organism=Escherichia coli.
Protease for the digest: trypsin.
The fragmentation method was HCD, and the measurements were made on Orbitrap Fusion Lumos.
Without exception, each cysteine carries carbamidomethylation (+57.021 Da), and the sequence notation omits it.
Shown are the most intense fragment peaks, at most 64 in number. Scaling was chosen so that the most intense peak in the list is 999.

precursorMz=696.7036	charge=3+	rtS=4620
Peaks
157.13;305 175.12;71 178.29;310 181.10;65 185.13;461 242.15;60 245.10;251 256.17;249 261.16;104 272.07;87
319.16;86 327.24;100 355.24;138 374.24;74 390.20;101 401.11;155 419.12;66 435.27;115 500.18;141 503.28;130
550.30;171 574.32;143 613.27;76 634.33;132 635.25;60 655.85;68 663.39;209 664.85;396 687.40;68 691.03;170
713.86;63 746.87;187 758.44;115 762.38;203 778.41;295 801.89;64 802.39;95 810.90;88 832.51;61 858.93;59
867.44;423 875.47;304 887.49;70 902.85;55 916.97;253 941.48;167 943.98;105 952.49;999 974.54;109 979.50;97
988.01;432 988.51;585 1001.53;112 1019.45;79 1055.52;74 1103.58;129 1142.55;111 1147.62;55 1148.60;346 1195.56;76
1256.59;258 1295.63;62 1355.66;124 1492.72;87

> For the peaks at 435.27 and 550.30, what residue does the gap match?
A residue mass of 115.03, that of aspartate (D), matches the observed gap of 115.03.

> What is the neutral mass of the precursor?
M = (m/z − 1.00728) × 3 = 2087.089 Da.

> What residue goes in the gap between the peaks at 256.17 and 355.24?
The match is valine (V): gap 99.07, residue mass 99.07.

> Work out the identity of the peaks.
y1 (175.12) | y3 (435.27) | y4 (550.30) | y5 (663.39) | y6 (778.41) | y7 (941.48) | y8 (1055.52) | y9 (1142.55) | y10 (1256.59) | y11 (1355.66) | y12 (1492.72) | y12^2 (746.87) | y13^2 (810.90) | y14^2 (867.44) | y15^2 (916.97) | y16^2 (952.49) | y17^2 (988.01) | b2 (185.13) | b3 (256.17) | b4 (355.24) | b8 (832.51) | b11 (1147.62) | b11^2 (574.32) | b12^2 (655.85) | y13-H2O^2 (801.89) | y13-NH3^2 (802.39) | y14-NH3^2 (858.93) | y16-NH3^2 (943.98) | y17-NH3^2 (979.50) | a2 (157.13) | a4 (327.24) | precursor-NH3^3 (691.03) | LQ internal (242.15) | y17^2+i (988.51)

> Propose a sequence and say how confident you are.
{"IAAVLQHVNSNYDIDLFR": "99%"}